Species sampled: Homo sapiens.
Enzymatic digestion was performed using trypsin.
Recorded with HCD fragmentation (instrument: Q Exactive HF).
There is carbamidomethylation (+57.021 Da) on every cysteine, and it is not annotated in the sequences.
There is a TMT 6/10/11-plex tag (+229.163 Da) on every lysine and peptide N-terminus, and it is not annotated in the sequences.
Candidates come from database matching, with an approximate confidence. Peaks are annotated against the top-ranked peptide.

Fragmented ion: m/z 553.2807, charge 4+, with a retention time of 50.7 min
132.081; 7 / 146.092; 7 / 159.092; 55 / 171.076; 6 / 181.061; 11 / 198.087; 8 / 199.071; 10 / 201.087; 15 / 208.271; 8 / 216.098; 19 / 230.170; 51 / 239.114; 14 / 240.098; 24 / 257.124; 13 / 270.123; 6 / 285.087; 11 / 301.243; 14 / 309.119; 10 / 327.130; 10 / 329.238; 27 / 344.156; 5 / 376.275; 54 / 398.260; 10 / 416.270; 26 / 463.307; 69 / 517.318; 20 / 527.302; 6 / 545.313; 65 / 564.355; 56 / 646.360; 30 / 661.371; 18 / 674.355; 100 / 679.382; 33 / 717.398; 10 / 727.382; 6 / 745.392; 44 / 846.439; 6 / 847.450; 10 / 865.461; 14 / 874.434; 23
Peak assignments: y1 +K 376.275, y2 +S 463.307, y3 +T 564.355, y4 +D 679.382, y5 +W 865.461, b1 +V 329.238, b2 +S 416.270, b3 +E 545.313, b4 +E 674.355, b5 +A 745.392, b6 +E 874.434, y4-H2O 661.371, y5-H2O 847.450, b2-H2O 398.260, b3-H2O 527.302, b5-H2O 727.382, a1 301.243, a3 517.318, a4 646.360, a5 717.398, a6 846.439, internal-SQ-H2O 198.087, internal-EA 201.087, internal-SQ 216.098, internal-QQ 257.124, internal-SQQ 344.156, W immonium 159.092, tag ion 230.170
Candidate sequences:
  VSEEAESQQQWDTSK, firm, 99%
Molecular formula: C88[13C]8H150N22[15N]2O35; Mass error: +1.5 ppm; Species: Homo sapiens